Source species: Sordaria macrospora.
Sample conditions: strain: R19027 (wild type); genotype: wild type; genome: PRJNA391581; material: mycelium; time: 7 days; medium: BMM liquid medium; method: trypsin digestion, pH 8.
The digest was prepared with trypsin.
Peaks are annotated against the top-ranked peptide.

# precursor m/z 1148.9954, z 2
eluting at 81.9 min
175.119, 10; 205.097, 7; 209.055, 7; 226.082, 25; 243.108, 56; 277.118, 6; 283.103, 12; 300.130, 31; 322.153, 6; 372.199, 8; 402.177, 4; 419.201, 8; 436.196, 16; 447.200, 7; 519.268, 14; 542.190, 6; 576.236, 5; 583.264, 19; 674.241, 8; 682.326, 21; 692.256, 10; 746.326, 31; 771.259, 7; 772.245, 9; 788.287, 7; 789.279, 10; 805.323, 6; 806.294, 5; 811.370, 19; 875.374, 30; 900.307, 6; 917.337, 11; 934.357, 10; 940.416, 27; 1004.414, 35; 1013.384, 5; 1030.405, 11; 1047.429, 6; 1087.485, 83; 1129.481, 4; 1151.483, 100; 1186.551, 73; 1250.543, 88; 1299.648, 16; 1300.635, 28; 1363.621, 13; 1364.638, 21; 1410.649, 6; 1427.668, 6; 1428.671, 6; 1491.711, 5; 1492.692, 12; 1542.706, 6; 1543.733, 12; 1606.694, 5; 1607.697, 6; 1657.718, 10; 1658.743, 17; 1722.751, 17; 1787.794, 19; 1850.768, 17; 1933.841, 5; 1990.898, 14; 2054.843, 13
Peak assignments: 175.119: y1; 322.153: y2; 436.196: y3; 583.264: y4; 746.326: y5; 875.374: y6; 1004.414: y7; 1151.483: y8; 1250.543: y9; 1363.621: y10; 682.326: y10^2+; 1491.711: y11; 1606.694: y12; 1850.768: y14; 2054.843: y16; 243.108: b2; 300.130: b3; 447.200: b4; 576.236: b5; 806.294: b7; 934.357: b8; 1047.429: b9; 372.199: y3-64; 519.268: y4-64; 811.370: y6-64; 940.416: y7-64; 1087.485: y8-64; 1186.551: y9-64; 226.082: b2-17; 283.103: b3-17; 674.241: b6-17; 788.287: b7-18; 789.279: b7-17; 917.337: b8-17; 1030.405: b9-17; 1129.481: b10-17; 419.201: a4; 205.097: int(GF); 277.118: int(FE); 1607.697: y12 isotope
Ranking: {"NQGFEDDQIVFEEYFNM[Oxidation]R": "confident, 99%"}
Mods: oxidation on M17; Formula: C101H141N25O35S; Calculated monoisotopic mass: 2295.9743 Da; Mass error: +0.9 ppm; Matched intensity: 77%; Bonds covered: 16 of 17; Source protein: 5-oxoprolinase (SMACR_03136, A0A8S8ZXX1); Position in protein: 592-609; Species: Sordaria macrospora